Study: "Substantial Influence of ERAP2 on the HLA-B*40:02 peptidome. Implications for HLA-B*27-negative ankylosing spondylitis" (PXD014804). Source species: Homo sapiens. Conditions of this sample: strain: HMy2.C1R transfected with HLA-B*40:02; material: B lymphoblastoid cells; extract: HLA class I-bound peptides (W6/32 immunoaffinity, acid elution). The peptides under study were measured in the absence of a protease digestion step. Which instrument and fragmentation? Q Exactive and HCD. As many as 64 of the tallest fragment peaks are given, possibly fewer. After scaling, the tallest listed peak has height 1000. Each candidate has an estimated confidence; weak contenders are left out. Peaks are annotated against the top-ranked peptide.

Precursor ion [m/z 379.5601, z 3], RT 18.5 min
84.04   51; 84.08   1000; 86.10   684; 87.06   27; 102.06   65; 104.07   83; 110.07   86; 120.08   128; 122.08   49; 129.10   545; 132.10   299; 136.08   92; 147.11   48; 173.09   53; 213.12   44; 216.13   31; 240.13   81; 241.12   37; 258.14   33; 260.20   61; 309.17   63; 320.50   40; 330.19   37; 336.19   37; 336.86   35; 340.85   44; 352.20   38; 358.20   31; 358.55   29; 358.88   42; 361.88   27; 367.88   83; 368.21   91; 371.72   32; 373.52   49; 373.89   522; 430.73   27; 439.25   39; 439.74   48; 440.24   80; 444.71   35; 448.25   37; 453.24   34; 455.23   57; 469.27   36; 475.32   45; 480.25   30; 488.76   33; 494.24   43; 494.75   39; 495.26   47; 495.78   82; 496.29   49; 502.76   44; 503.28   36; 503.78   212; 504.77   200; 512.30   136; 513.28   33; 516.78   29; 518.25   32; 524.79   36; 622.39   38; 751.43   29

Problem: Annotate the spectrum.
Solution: y1 (132.10); y2 (260.20); y4 (475.32); y5 (622.39); y8 3+ (336.86); b2 (258.14); b7 2+ (439.25); y8-H2O 2+ (495.78); b2-H2O (240.13); b2-NH3 (241.12); b7-NH3 2+ (430.73); precursor-NH3 3+ (373.89); E-H2O immonium (84.04); K-NH3 immonium (84.08); L/I immonium (86.10); E immonium (102.06); F immonium (120.08)

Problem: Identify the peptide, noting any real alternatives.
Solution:
1. KEKEFSKKL (confidence 99%)